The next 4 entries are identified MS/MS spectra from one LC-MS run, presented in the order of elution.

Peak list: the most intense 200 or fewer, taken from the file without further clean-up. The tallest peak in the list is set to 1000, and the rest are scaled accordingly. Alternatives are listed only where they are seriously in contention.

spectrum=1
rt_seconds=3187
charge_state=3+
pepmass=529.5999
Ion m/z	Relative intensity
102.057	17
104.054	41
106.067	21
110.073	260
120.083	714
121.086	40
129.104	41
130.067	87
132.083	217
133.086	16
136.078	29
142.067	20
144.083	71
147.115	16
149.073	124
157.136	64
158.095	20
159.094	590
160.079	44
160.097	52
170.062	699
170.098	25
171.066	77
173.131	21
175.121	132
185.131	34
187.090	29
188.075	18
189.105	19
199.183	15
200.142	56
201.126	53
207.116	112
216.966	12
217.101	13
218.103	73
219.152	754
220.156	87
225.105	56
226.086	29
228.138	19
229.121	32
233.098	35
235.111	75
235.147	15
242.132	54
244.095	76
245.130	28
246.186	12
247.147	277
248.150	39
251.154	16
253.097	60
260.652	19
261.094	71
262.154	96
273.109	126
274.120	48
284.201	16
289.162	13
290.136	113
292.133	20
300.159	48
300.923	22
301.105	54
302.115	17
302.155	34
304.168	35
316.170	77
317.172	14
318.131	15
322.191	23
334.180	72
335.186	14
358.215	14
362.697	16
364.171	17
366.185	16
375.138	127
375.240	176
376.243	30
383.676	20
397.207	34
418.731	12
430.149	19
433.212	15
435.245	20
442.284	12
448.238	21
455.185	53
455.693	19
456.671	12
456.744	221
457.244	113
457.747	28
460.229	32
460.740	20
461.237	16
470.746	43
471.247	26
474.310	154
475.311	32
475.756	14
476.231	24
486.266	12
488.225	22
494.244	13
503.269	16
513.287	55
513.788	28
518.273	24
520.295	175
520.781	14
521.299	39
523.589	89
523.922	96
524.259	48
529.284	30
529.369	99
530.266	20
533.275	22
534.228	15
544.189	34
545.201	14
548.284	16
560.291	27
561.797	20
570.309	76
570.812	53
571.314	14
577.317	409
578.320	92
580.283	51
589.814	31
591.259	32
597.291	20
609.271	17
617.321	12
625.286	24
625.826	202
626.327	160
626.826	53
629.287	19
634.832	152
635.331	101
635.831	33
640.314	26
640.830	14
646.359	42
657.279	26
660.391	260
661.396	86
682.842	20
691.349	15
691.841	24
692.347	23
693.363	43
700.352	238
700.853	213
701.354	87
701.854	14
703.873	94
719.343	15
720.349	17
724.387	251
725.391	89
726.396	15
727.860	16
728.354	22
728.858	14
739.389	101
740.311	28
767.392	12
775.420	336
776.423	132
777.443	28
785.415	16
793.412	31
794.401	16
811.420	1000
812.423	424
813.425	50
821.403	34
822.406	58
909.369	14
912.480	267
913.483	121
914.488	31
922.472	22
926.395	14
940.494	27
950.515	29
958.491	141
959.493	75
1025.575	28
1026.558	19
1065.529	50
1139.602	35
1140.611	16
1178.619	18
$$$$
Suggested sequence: WMENIHDWVISR at M+1
Assignment confidence: near certain
Alternative assignments: none
Monoisotopic mass: 1584.7507 Da
From protein: Valine--tRNA ligase (valS, A0AAW9KDL0)
Protein positions: 398-409
Observed mass: 1585.778 Da (M+1 peak)
Annotated peaks: 102.057 imm E, 104.054 imm M, 110.073 imm H, 158.095 y1-NH3+, 159.094 imm W, 160.097 imm W M+1, 175.121 y1+, 245.130 y2-NH3+, 262.154 y2+, 290.136 a2+, 318.131 b2+, 358.215 y3-NH3+, 375.138 internal MEN, 375.240 y3+, 376.243 y3+ M+1, 455.185 b7-NH3++, 456.744 y7++, 457.244 y7++ M+1, 457.747 y7++ M+2, 474.310 y4+, 475.311 y4+ M+1, 488.225 internal MENI, 494.244 internal ENIH, 513.287 y8++, 513.788 y8++ M+1, 523.589 parent-NH3+++, 523.922 parent-NH3+++ M+1, 524.259 parent-NH3+++ M+2, 544.189 b4-NH3+, 561.797 y9-NH3++, 570.309 y9++, 570.812 y9++ M+1, 571.314 y9++ M+2, 625.826 y10-H2O++, 626.327 y10-H2O++ M+1, 626.826 y10-H2O++ M+2, 634.832 y10++, 635.331 y10++ M+1, 635.831 y10++ M+2, 657.279 b5-NH3+, 660.391 y5+, 661.396 y5+ M+1, 691.349 y11-H2O++, 691.841 y11-NH3++, 692.347 y11-NH3++ M+1, 700.352 y11++, 700.853 y11++ M+1, 701.354 y11++ M+2, 701.854 y11++ M+3, 775.420 y6+, 776.423 y6+ M+1, 909.369 b7-NH3+, 912.480 y7+, 913.483 y7+ M+1, 914.488 y7+ M+2, 926.395 b7+, 1025.575 y8+, 1139.602 y9+, 1140.611 y9+ M+1

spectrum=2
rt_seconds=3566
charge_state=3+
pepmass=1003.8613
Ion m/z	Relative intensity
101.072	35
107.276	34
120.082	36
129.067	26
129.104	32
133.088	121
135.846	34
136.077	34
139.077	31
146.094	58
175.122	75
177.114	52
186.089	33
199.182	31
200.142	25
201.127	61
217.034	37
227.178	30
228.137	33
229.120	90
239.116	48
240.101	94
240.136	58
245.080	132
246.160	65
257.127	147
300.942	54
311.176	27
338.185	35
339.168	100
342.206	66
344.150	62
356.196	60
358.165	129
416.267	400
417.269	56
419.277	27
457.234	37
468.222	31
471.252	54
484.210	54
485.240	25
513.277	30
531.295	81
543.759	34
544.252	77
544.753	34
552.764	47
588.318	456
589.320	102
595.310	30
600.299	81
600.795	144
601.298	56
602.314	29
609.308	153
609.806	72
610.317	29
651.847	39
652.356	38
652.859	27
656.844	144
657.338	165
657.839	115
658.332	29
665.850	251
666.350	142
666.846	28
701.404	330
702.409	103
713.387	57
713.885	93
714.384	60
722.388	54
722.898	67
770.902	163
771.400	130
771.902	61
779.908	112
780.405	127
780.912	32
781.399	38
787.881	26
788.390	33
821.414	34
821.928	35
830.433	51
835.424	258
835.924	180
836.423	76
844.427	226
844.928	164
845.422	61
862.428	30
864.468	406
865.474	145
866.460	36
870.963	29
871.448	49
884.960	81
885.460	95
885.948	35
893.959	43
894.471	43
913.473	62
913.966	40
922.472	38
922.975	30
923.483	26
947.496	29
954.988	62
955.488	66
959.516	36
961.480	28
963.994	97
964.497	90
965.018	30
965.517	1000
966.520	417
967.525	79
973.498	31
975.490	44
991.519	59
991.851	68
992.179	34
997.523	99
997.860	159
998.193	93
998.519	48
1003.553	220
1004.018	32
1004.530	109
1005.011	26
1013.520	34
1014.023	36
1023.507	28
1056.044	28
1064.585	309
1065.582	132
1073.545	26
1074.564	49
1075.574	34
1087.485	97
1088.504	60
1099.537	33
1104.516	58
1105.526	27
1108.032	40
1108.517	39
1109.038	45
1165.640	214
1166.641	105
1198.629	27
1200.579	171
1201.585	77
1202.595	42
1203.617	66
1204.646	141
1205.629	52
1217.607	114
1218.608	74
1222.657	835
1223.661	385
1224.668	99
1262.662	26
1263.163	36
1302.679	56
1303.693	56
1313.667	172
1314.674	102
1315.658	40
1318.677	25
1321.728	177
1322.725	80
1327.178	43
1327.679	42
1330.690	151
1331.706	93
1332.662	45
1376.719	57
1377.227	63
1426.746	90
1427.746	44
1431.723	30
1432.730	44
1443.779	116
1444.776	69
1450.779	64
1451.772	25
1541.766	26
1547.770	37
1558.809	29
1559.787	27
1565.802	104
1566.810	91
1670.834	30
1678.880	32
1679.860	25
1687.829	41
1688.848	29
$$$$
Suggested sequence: QQVEGYRNELLIDEVGTVTYIGDGIAR at M+1
Assignment confidence: near certain
Alternative assignments: none
Monoisotopic mass: 3007.5251 Da
From protein: ATP synthase subunit alpha (atpA, A0AAW9K0G7)
Protein positions: 14-40
Observed mass: 3008.562 Da (M+1 peak)
Annotated peaks: 101.072 a1+, 136.077 imm Y, 175.122 y1+, 199.182 internal LL-CO, 200.142 internal QV-CO, 201.127 internal TV, 227.178 internal LL, 228.137 internal QV, 229.120 internal VE, 239.116 b2-H2O+, 240.101 b2-NH3+, 245.080 internal DE, 246.160 y2+, 257.127 b2+, 338.185 b3-H2O+, 339.168 b3-NH3+, 342.206 internal LID, 344.150 internal DEV, 356.196 b3+, 358.165 internal IDE, 416.267 y4+, 417.269 y4+ M+1, 457.234 internal IDEV, 471.252 internal LIDE, 485.240 b4+, 513.277 y5-H2O+, 531.295 y5+, 543.759 b9-H2O++, 544.252 b9-NH3++, 544.753 b9-NH3++ M+1, 552.764 b9++, 588.318 y6+, 589.320 y6+ M+1, 600.299 b10-H2O++, 600.795 b10-NH3++, 601.298 b10-NH3++ M+1, 609.308 b10++, 609.806 b10++ M+1, 656.844 b11-H2O++, 657.338 b11-NH3++, 657.839 b11-NH3++ M+1, 665.850 b11++, 666.350 b11++ M+1, 666.846 b11++ M+2, 701.404 y7+, 702.409 y7+ M+1, 713.387 b12-H2O++, 713.885 b12-NH3++, 714.384 b12-NH3++ M+1, 722.388 b12++, 770.902 b13-H2O++, 771.400 b13-H2O++ M+1, 771.902 b13-H2O++ M+2, 779.908 b13++, 780.405 b13++ M+1, 780.912 b13++ M+2, 835.424 b14-H2O++, 835.924 b14-H2O++ M+1, 836.423 b14-H2O++ M+2, 844.427 b14++, 844.928 b14++ M+1, 864.468 y8+, 865.474 y8+ M+1, 884.960 b15-H2O++, 885.460 b15-H2O++ M+1, 893.959 b15++, 913.473 b16-H2O++, 922.472 b16++, 922.975 b16++ M+1, 923.483 b16++ M+2, 947.496 y9-H2O+, 963.994 b17-H2O++, 964.497 b17-H2O++ M+1, 965.517 y9+, 966.520 y9+ M+1, 967.525 y9+ M+2, 997.523 parent-H2O+++, 997.860 parent-H2O+++ M+1, 998.193 parent-H2O+++ M+2, 998.519 parent-H2O+++ M+3, 1013.520 b18-H2O++, 1014.023 b18-H2O++ M+1, 1064.585 y10+, 1065.582 y10+ M+1, 1074.564 y20++, 1087.485 b9-NH3+, 1104.516 b9+, 1105.526 b9+ M+1, 1165.640 y11+, 1166.641 y11+ M+1, 1200.579 b10-NH3+, 1201.585 b10-NH3+ M+1, 1202.595 b10-NH3+ M+2, 1204.646 y12-H2O+, 1205.629 y12-NH3+, 1217.607 b10+, 1218.608 b10+ M+1, 1222.657 y12+, 1223.661 y12+ M+1, 1224.668 y12+ M+2, 1262.662 y23++, 1263.163 y23++ M+1, 1313.667 b11-NH3+, 1314.674 b11-NH3+ M+1, 1318.677 y24-NH3++, 1321.728 y13+, 1322.725 y13+ M+1, 1327.178 y24++, 1327.679 y24++ M+1, 1330.690 b11+, 1376.719 y25++, 1377.227 y25++ M+1, 1426.746 b12-NH3+, 1427.746 b12-NH3+ M+1, 1443.779 b12+, 1444.776 b12+ M+1, 1450.779 y14+, 1451.772 y14+ M+1, 1541.766 b13-NH3+, 1547.770 y15-H2O+, 1558.809 b13+, 1565.802 y15+, 1566.810 y15+ M+1, 1670.834 b14-NH3+, 1678.880 y16+, 1687.829 b14+

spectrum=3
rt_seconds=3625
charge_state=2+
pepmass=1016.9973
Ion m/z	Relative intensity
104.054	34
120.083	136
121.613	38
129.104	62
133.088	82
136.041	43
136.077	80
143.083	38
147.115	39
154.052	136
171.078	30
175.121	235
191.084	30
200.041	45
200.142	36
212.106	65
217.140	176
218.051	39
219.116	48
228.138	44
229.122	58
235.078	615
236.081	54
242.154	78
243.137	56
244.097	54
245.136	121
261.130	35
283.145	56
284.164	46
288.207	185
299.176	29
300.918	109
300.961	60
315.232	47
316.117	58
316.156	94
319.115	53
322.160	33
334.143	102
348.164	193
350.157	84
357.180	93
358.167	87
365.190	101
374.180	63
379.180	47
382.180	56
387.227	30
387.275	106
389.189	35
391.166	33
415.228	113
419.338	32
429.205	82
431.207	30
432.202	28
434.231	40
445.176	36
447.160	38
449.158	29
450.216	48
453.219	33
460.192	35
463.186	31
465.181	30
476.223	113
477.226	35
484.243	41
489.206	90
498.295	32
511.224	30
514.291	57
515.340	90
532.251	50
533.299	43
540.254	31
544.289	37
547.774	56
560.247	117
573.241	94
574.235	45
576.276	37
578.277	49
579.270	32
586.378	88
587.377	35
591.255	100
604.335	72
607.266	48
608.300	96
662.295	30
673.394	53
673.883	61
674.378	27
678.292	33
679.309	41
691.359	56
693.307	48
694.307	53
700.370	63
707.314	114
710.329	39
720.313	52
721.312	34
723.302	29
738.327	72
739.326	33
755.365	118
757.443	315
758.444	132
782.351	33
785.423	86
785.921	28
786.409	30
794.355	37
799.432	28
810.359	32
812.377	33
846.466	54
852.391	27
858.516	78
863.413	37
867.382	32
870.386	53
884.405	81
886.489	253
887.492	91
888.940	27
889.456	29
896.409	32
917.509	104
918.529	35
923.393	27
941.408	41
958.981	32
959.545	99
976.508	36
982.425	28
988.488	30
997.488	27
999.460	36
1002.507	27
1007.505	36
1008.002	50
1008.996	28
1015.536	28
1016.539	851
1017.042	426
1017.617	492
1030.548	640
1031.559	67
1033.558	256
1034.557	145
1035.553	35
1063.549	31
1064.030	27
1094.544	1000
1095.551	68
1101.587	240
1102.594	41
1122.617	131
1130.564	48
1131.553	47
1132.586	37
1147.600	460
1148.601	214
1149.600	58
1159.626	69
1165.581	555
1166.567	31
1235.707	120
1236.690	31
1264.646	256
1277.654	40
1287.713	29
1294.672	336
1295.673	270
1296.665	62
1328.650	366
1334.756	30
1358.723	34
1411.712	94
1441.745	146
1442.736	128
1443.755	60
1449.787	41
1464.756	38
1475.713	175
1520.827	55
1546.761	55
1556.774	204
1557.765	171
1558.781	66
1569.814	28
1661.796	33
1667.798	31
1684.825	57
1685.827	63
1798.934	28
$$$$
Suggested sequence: SM(ox)LQDFFNFEGNAQVLR at M+1
Assignment confidence: near certain
Alternative assignments: none
Monoisotopic mass: 2030.9520 Da
From protein: Deoxyguanosinetriphosphate triphosphohydrolase (RAK27_15375, A0AAW9K611)
Protein positions: 153-169
Observed mass: 2031.980 Da (M+1 peak)
Annotated peaks: 104.054 imm M, 120.083 imm F, 171.078 b2-CH4SO+, 175.121 y1+, 235.078 b2+, 236.081 b2+ M+1, 284.164 b3-CH4SO+, 288.207 y2+, 299.176 internal AQV, 334.143 internal FEG, 348.164 b3+, 357.180 internal LQD, 387.275 y3+, 389.189 internal M(ox)LQ, 391.166 internal QDF, 476.223 b4+, 477.226 b4+ M+1, 515.340 y4+, 573.241 b5-H2O+, 586.378 y5+, 587.377 y5+ M+1, 591.255 b5+, 710.329 a6+, 720.313 b6-H2O+, 721.312 b6-H2O+ M+1, 738.327 b6+, 739.326 b6+ M+1, 757.443 y7+, 758.444 y7+ M+1, 867.382 b7-H2O+, 886.489 y8+, 887.492 y8+ M+1, 1033.558 y9+, 1034.557 y9+ M+1, 1035.553 y9+ M+2, 1147.600 y10+, 1148.601 y10+ M+1, 1149.600 y10+ M+2, 1277.654 y11-NH3+, 1294.672 y11+, 1295.673 y11+ M+1, 1441.745 y12+, 1442.736 y12+ M+1, 1556.774 y13+, 1557.765 y13+ M+1, 1558.781 y13+ M+2, 1667.798 y14-NH3+, 1684.825 y14+, 1685.827 y14+ M+1

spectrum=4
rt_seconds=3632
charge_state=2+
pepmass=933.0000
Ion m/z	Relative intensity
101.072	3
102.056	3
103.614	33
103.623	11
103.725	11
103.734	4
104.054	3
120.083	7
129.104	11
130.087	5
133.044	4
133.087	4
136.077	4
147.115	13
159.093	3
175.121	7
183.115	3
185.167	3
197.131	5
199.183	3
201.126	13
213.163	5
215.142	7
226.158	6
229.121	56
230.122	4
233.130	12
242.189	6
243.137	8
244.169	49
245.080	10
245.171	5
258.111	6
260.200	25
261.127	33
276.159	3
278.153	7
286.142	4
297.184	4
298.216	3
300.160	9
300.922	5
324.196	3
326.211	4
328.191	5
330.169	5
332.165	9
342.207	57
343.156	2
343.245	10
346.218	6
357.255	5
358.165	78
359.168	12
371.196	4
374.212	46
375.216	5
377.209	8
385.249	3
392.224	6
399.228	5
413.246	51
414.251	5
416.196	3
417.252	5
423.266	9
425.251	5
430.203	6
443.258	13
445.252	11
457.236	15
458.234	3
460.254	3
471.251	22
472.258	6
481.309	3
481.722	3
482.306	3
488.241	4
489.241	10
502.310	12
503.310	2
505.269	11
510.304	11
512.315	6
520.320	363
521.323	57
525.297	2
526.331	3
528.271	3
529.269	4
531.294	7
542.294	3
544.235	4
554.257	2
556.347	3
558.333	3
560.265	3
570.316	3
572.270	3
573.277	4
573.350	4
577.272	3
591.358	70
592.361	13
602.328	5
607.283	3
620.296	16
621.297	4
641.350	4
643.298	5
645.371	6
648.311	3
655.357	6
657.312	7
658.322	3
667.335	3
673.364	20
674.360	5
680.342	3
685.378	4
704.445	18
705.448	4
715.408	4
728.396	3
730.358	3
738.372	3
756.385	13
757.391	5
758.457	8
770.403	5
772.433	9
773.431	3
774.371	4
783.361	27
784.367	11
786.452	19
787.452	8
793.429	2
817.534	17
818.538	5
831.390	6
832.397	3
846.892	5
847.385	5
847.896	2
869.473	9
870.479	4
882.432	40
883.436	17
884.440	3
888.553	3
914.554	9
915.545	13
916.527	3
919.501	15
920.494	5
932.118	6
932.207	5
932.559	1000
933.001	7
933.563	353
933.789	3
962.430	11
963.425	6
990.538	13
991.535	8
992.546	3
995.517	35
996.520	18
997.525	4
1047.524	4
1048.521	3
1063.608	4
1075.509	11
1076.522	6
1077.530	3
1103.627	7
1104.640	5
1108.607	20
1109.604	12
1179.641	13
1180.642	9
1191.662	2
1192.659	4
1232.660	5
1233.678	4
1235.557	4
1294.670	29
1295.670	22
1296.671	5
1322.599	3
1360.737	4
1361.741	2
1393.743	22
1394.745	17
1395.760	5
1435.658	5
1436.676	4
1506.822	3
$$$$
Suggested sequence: LDEIVDALIVYDQTEK at M+1
Assignment confidence: near certain
Alternative assignments: none
Monoisotopic mass: 1862.9513 Da
From protein: Peptide chain release factor 1 (prfA, A0AAW9K1R5)
Protein positions: 335-350
Observed mass: 1863.985 Da (M+1 peak)
Annotated peaks: 101.072 imm Q, 102.056 imm E, 129.104 y1-H2O+, 130.087 y1-NH3+, 136.077 imm Y, 147.115 y1+, 201.126 a2+, 229.121 b2+, 230.122 b2+ M+1, 276.159 y2+, 286.142 internal VDA, 298.216 internal ALI, 300.160 internal DAL, 324.196 internal EIV-H2O, 328.191 internal IVD, 330.169 a3+, 342.207 internal EIV, 358.165 b3+, 359.168 b3+ M+1, 377.209 y3+, 399.228 internal IVDA, 413.246 internal DALI, 414.251 internal DALI M+1, 443.258 a4+, 457.236 internal DEIV, 471.251 b4+, 472.258 b4+ M+1, 488.241 y4-NH3+, 505.269 y4+, 570.316 b5+, 620.296 y5+, 621.297 y5+ M+1, 667.335 b6-H2O+, 728.396 a7+, 738.372 b7-H2O+, 756.385 b7+, 757.391 b7+ M+1, 783.361 y6+, 784.367 y6+ M+1, 869.473 b8+, 870.479 b8+ M+1, 882.432 y7+, 883.436 y7+ M+1, 884.440 y7+ M+2, 995.517 y8+, 996.520 y8+ M+1, 997.525 y8+ M+2, 1063.608 b10-H2O+, 1108.607 y9+, 1109.604 y9+ M+1, 1179.641 y10+, 1180.642 y10+ M+1, 1294.670 y11+, 1295.670 y11+ M+1, 1296.671 y11+ M+2, 1393.743 y12+, 1394.745 y12+ M+1, 1395.760 y12+ M+2, 1506.822 y13+

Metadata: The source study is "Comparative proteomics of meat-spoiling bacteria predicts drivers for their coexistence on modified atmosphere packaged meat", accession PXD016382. The sample: material: bacterial cells; medium: meat simulation medium; time: exponential growth phase. Digest: trypsin. Data were collected with HCD fragmentation on Q Exactive HF-X.